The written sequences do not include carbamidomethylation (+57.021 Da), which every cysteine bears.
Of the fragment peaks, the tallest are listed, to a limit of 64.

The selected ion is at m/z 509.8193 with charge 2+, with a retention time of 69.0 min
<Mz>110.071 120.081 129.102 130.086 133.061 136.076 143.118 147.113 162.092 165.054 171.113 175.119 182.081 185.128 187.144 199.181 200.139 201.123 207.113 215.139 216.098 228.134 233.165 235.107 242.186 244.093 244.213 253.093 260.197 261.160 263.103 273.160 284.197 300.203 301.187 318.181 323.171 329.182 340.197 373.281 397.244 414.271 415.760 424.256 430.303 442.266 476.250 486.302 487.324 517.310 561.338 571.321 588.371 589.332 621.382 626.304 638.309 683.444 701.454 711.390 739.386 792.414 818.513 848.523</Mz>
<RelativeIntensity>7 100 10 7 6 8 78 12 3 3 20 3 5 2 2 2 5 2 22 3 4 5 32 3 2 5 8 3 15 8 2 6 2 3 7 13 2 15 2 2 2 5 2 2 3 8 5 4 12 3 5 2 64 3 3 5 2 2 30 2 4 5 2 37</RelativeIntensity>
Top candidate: GIFITGGIIK (99%)
Elemental formula: C49H83N11O12; Monoisotopic mass: 1017.6223 Da; Error: +1.7 ppm; Backbone bonds with an ion: 8 of 9; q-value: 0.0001; Measured neutral mass: 1017.624 Da; Order taken from the database: G1-I2
Peak labels:
  120.081 immonium F
  129.102 y1-H2O
  130.086 y1-NH3
  143.118 a2
  147.113 y1
  171.113 b2
  187.144 internal IT-CO
  215.139 internal IT
  216.098 internal TGG
  228.134 internal GGI
  233.165 internal IF-CO
  242.186 y2-H2O
  260.197 y2
  261.160 internal IF
  284.197 internal GII
  318.181 b3
  329.182 internal ITGG
  373.281 y3
  415.760 y8-H2O²⁺
  430.303 y4
  487.324 y5
  561.338 a6
  571.321 b6-H2O
  588.371 y6
  589.332 b6
  683.444 y7-H2O
  701.454 y7
  848.523 y8

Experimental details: The sample comes from Entamoeba histolytica HM-1:IMSS. Sample details: strain: HM-1:IMSS; material: trophozoites; genotype: empty vector (pEhEx-HA mock); treatment: DSP crosslinking; medium: BIS medium; extract: anti-HA co-immunoprecipitation eluate. Digestion enzyme: trypsin. The measurements were made on Orbitrap Fusion Lumos.